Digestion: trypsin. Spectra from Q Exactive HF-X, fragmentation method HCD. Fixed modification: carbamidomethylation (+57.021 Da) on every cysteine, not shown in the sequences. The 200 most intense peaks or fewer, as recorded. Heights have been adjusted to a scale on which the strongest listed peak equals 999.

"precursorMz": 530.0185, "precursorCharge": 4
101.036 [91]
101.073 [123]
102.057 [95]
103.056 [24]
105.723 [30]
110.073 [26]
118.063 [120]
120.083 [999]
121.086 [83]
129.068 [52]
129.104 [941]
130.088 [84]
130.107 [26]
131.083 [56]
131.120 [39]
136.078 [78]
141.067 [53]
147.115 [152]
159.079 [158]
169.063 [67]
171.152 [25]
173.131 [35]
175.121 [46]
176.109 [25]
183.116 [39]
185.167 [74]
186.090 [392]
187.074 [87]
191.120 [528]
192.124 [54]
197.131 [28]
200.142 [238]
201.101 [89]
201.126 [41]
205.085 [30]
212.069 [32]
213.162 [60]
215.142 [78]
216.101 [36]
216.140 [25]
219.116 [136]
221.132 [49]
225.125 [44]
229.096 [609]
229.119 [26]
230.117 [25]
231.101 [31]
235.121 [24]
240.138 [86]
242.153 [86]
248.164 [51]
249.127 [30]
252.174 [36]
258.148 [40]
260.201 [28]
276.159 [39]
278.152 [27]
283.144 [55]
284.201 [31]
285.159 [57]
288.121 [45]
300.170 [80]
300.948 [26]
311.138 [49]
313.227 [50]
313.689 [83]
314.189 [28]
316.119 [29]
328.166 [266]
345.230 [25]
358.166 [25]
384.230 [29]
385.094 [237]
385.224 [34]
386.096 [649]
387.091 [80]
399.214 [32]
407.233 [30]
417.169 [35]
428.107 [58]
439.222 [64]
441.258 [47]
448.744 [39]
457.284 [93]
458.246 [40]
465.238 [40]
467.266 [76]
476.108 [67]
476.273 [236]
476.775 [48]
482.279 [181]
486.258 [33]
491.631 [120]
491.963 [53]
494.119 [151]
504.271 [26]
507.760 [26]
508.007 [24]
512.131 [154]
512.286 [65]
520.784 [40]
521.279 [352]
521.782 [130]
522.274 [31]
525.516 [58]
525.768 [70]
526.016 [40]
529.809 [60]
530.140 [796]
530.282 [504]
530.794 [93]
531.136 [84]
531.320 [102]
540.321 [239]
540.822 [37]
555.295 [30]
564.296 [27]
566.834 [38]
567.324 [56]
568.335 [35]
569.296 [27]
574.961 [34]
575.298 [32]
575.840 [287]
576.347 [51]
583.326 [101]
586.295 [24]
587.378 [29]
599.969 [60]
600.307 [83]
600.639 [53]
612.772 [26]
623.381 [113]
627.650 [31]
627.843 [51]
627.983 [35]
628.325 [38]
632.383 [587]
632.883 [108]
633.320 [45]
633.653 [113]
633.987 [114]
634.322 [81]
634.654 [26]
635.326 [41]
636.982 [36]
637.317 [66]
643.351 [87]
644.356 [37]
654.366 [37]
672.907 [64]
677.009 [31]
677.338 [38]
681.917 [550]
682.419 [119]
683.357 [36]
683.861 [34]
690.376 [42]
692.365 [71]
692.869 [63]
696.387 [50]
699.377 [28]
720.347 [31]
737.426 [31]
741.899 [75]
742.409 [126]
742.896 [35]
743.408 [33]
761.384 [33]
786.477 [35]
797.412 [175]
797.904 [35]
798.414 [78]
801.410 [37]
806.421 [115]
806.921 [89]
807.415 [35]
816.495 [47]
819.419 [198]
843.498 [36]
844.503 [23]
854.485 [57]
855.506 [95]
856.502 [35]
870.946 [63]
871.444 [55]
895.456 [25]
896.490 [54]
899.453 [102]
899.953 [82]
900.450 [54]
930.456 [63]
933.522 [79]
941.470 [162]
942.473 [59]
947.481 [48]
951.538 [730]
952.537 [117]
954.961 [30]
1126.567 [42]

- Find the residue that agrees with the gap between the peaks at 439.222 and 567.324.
  The peaks are 128.102 apart, matching lysine (K) with residue mass 128.095.

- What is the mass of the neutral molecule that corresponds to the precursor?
  Multiplying (m/z − 1.00728) by 4 gives a neutral mass of 2116.045 Da.

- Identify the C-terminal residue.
  Lysine (K).

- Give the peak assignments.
  147.115 y1; 276.159 y2; 439.222 y3; 567.324 y4; 797.412 y6; 399.214 y6²⁺; 896.490 y7; 448.744 y7²⁺; 1126.567 y9; 627.843 y10²⁺; 692.365 y11²⁺; 741.899 y12²⁺; 806.421 y13²⁺; 870.946 y14²⁺; 899.453 y15²⁺; 599.969 y15³⁺; 633.653 y16³⁺; 219.116 b2; 129.104 y1-H2O; 130.088 y1-NH3; 258.148 y2-H2O; 504.271 y8-H2O²⁺; 683.357 y11-H2O²⁺; 797.904 y13-NH3²⁺; 941.470 y16-NH3²⁺; 201.101 b2-H2O; 191.120 a2; 525.516 p-H2O⁴⁺; 525.768 p-NH3⁴⁺; 288.121 int(TGE); 316.119 int(GEE); 358.166 int(EEV); 417.169 int(TGEE); 486.258 int(EVEK); 102.057 imm(E); 120.083 imm(F); 136.078 imm(Y); 121.086 imm(F) isotope; 130.107 y1-H2O isotope; 192.124 a2 isotope; 526.016 p-NH3⁴⁺ isotope; 600.307 y15³⁺ isotope; 600.639 y15³⁺ 2nd isotope; 633.987 y16³⁺ isotope; 634.322 y16³⁺ 2nd isotope; 634.654 y16³⁺ 3rd isotope; 683.861 y11-H2O²⁺ isotope; 692.869 y11²⁺ isotope; 798.414 y6 isotope; 806.921 y13²⁺ isotope; 871.444 y14²⁺ isotope; 899.953 y15²⁺ isotope; 900.450 y15²⁺ 2nd isotope

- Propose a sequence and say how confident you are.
  - AFTGEEVEKTEVTEKYEK (confident, 99%)

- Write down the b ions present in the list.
  b2.

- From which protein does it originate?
  Signal recognition particle receptor FtsY (ftsY, A0AAW9JYK7, Carnobacterium maltaromaticum), residues 10 to 27.